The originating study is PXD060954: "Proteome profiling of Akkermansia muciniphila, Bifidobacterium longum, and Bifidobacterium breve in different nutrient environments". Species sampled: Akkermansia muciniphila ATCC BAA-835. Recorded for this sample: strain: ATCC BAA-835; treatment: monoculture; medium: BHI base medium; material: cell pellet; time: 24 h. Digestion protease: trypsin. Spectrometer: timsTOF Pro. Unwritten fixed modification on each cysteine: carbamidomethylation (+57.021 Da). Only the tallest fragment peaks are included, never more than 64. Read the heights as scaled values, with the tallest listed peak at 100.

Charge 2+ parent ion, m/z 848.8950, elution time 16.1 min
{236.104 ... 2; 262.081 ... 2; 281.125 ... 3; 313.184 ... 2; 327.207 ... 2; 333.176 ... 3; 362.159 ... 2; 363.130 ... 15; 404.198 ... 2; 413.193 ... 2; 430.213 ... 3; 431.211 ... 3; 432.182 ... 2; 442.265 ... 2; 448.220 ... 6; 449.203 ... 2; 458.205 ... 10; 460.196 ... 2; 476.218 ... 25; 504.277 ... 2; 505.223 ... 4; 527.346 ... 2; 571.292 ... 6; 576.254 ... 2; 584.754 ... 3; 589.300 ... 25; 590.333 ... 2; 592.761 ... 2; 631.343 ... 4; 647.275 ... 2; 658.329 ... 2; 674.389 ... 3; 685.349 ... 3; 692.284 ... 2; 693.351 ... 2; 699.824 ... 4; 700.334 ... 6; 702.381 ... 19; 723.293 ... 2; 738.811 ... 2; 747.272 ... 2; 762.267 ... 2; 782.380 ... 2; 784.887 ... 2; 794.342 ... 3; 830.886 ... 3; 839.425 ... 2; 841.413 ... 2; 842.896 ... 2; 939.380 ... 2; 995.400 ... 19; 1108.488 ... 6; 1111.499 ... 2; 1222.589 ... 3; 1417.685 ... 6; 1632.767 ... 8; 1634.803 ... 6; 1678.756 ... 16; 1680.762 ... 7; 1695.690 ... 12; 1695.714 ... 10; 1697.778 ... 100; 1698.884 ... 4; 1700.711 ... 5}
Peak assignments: y3 +EGK (333.176), y5 +GD (505.223), y6 +W(diox) (723.293), y9 +GSQ (995.400), y10 +I (1108.488), b2 +M(ox)N (262.081), b3 +T (363.130), b4 +I (476.218), b5 +I (589.300), b6 +I (702.381), y13-H2O (1417.685), b4-H2O (458.205), b5-H2O (571.292), b6-NH3 (685.349), a4 (448.220), a6 (674.389), int NTII (442.265)
Ranking:
1) M(ox)NTIIIGSQW(diox)GDEGK (confidence 0.90)
PTMs: oxidation on M1 and dioxidation on W10
Elemental formula: C71H113N19O27S
Mass error: -1.2 ppm
Source protein: Adenylosuccinate synthetase (purA, B2UPQ6)
Protein positions: 1-15
Observed mass: 1695.775 Da